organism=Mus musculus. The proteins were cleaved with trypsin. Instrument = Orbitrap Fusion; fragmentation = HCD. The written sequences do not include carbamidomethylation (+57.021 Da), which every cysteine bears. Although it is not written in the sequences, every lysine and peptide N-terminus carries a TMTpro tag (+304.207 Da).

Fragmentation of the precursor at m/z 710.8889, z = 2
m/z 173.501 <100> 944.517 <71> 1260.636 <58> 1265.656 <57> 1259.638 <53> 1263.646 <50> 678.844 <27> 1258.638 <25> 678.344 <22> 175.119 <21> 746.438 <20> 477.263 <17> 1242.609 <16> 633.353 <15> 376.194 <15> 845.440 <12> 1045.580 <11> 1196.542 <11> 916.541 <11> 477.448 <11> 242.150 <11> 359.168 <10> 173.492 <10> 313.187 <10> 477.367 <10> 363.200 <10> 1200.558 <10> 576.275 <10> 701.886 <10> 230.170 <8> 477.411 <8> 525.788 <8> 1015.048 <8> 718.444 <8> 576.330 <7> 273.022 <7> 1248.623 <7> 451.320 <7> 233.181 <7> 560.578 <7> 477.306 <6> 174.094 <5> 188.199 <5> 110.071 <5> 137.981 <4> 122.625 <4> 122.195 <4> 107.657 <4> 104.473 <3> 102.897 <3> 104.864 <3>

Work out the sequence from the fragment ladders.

The 2+ precursor at m/z 710.8889 corresponds to a neutral mass of 1419.763 Da.

y-ion series, C-terminus onward, starting at 19.018 (water plus a proton):
y1 175.119: +156.101 = R
y3 376.194: +201.075 = a mass that would fit N + S
y5 576.275: +200.081 = a mass that would fit A + E
y? 845.440: +269.165 = residues not identified by this step
y? 944.517: +99.077 = V
Subtract the last y ion from the whole peptide (MH+): 476.25 = a mass that would fit D + G, after taking off the terminal +304.21

Reading from the N-terminal end, the b series starts at a proton (1.007):
b2 477.263: +476.256 = a mass that would fit D + G, after taking off the terminal +304.21
b3 576.330: +99.067 = V
b4 633.353: +57.023 = G
b5 746.438: +113.085 = L/I
b7 916.541: +170.103 = a mass that would fit A + V, or G + L/I
b8 1045.580: +129.039 = E
Step from the last b ion to MH+ less water: 357.18 = residues not identified by this step

Given the precursor mass, the b ion at 746.438 and the y ion at 576.275 break bonds that are 99.06 apart: V
Given the precursor mass, the b ion at 916.541 and the y ion at 576.275 break bonds that are 71.04 apart: A

So far the sequence reads [gap 476.256]VGLVAE[gap 201.075]R, with masses in place of the unread parts. Any L could be I.

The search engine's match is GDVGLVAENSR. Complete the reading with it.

The gap of 476.256 is (tmtpro)-GD, calculated 476.256.
The gap of 201.075 is NS, calculated 201.075.
Total: 1419.764 Da calculated, 1419.763 Da from the precursor.

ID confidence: confident
Annotated peaks:
- 175.12: y1
- 376.19: y3
- 576.28: y5
- 845.44: y8
- 944.52: y9
- 477.26: b2
- 576.33: b3
- 633.35: b4
- 746.44: b5
- 916.54: b7
- 1045.58: b8
- 359.17: y3-NH3
- 718.44: a5
- 701.89: precursor-H2O^2